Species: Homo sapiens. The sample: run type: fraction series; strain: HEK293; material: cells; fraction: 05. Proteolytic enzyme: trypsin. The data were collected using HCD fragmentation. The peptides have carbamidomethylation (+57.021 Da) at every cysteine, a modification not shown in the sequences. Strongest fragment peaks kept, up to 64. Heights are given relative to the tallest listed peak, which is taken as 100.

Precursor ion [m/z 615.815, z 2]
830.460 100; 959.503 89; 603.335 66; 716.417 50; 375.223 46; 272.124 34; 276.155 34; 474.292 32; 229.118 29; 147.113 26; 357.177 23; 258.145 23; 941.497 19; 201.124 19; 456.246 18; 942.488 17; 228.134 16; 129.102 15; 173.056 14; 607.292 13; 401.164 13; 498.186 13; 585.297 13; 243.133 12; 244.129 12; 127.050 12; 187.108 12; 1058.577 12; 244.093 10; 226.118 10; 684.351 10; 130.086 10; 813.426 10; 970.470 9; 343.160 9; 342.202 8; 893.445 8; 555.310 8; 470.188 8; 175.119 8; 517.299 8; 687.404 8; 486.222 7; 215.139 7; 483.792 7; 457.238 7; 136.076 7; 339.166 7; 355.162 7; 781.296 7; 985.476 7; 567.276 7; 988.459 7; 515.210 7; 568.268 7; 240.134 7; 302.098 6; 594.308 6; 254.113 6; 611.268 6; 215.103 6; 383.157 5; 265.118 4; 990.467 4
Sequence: GDVENIEVVQ[Deamidated]K
ID confidence: secure
Not ruled out: none in contention
Modified residues: deamidation on Q10
Explained intensity: 79%
Taxon: Homo sapiens
Neutral mass: 1229.615 Da
Order not shown by the fragments: G1-D2
What each peak is:
830.460 100 "y7"; 959.503 89 "y8"; 603.335 66 "y5"; 716.417 50 "y6"; 375.223 46 "y3"; 272.124 34 "b3"; 276.155 34 "y2"; 474.292 32 "y4"; 229.118 29 "int(VE)"; 147.113 26 "y1"; 357.177 23 "int(ENI)"; 258.145 23 "y2-H2O"; 941.497 19 "y8-H2O"; 201.124 19 "int(VE-CO)"; 456.246 18 "int(VENI)"; 942.488 17 "n/a"; 228.134 16 "int(NI)"; 129.102 15 "y1-H2O"; 173.056 14 "b2"; 607.292 13 "n/a"; 401.164 13 "b4"; 498.186 13 "b5-NH3"; 585.297 13 "n/a"; 243.133 12 "int(IE)"; 244.129 12 "a3"; 127.050 12 "n/a"; 187.108 12 "int(DV-CO)"; 1058.577 12 "y9"; 244.093 10 "int(EN)"; 226.118 10 "n/a"; 684.351 10 "n/a"; 130.086 10 "y1-NH3"; 813.426 10 "y7-NH3"; 970.470 9 "n/a"; 343.160 9 "int(VEN)"; 342.202 8 "int(IEV)"; 893.445 8 "n/a"; 555.310 8 "n/a"; 470.188 8 "n/a"; 175.119 8 "n/a"; 517.299 8 "n/a"; 687.404 8 "n/a"; 486.222 7 "int(ENIE)"; 215.139 7 "int(IE-CO)"; 483.792 7 "n/a"; 457.238 7 "n/a"; 136.076 7 "n/a"; 339.166 7 "int(ENI-H2O)"; 355.162 7 "n/a"; 781.296 7 "n/a"; 985.476 7 "n/a"; 567.276 7 "n/a"; 988.459 7 "n/a"; 515.210 7 "b5"; 568.268 7 "n/a"; 240.134 7 "n/a"; 302.098 6 "n/a"; 594.308 6 "n/a"; 254.113 6 "b3-H2O"; 611.268 6 "b6-NH3"; 215.103 6 "int(DV)"; 383.157 5 "b4-H2O"; 265.118 4 "n/a"; 990.467 4 "n/a"